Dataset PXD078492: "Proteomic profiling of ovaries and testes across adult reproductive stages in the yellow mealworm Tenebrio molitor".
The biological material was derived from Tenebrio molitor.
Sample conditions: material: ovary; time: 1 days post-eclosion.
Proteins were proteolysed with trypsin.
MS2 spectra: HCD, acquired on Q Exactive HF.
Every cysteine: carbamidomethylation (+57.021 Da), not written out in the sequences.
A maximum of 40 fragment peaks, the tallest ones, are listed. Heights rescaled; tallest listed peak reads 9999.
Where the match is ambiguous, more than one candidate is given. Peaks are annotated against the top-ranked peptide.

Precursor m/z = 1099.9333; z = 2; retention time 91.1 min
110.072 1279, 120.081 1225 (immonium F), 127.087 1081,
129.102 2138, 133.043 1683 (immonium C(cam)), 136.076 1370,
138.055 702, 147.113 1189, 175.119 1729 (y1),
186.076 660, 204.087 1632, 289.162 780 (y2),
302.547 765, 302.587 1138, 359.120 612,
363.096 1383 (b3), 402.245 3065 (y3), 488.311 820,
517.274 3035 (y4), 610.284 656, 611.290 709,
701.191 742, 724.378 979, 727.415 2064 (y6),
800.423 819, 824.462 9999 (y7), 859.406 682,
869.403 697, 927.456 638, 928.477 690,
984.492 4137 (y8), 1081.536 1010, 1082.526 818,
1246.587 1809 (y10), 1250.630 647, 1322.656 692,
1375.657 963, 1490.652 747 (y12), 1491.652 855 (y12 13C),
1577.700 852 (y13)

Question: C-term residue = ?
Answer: Residue: arginine (R).

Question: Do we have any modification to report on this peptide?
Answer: No, none to report.

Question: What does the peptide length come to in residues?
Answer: The peptide has 19 residues.

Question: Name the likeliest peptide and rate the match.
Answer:
* SDCSDGSDEFDCPPIDLNR	0.99

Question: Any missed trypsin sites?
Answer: It has none.

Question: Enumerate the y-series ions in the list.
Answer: y1, y2, y3, y4, y6, y7, y8, y10, y12 and y13.

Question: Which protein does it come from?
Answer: Basement membrane-specific heparan sulfate proteoglycan core protein (GEV33_012193, A0A8J6HA11), residues 393 to 411.

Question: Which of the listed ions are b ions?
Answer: b3.